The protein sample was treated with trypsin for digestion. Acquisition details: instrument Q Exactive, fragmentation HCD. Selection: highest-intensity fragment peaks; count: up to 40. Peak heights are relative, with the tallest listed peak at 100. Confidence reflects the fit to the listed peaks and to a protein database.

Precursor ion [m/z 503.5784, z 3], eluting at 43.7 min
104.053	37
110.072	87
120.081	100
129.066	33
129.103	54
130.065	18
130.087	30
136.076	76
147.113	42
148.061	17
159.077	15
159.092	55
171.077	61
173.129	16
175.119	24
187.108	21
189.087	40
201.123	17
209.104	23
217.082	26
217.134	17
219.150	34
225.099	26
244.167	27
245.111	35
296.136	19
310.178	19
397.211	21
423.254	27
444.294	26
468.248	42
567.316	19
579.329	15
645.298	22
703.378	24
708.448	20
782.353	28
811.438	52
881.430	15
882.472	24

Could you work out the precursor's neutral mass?
The calculation (m/z − 1.00728) × 3 returns 1507.713 Da.

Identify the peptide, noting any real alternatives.
TDWSHAPFVASYK
Reliability: 99%

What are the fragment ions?
y1 +K at 147.113, y2 +Y at 310.178, y3 +S at 397.211, y4 +A at 468.248, y5 +V at 567.316, y7 +PF at 811.438, y8 +A at 882.472, b2 +TD at 217.082, y1-H2O at 129.103, y1-NH3 at 130.087, a2 at 189.087, int. AS at 159.077, int. HA at 209.104, int. SH at 225.099, int. SHA at 296.136, imm(H) at 110.072, imm(F) at 120.081, imm(Y) at 136.076, imm(W) at 159.092

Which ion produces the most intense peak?
For m/z 120.081, the assignment is imm(F): the immonium ion of phenylalanine.

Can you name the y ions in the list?
y1, y2, y3, y4, y5, y7 and y8.

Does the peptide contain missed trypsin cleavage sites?
It has none.

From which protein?
Xyloglucan endotransglucosylase/hydrolase protein 9 (XTH9, Q8LDW9, Arabidopsis thaliana), residues 204 to 216; number of other genes with the same peptide: 2.